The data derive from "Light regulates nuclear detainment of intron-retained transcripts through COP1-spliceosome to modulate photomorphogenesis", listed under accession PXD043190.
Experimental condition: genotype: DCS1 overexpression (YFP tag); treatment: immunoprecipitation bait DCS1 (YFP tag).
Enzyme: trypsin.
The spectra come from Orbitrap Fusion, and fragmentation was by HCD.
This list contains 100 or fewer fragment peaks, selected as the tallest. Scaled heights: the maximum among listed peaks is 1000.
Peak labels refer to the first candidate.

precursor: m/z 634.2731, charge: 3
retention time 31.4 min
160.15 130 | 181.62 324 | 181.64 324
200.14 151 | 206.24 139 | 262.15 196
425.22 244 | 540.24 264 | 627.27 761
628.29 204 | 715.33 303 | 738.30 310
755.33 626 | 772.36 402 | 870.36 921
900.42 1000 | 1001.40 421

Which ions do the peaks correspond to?
900.42 (b8) | 870.36 (y7) | 627.27 (y5) | 755.33 (y6) | 1001.40 (y8) | 772.36 (b7) | 738.30 (y6-NH3) | 715.33 (b6) | 540.24 (y4) | 425.22 (y3) | 262.15 (y2) | 200.14 (a2)

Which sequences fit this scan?
NLRDESGQMDQSDYSR
Confidence: 99%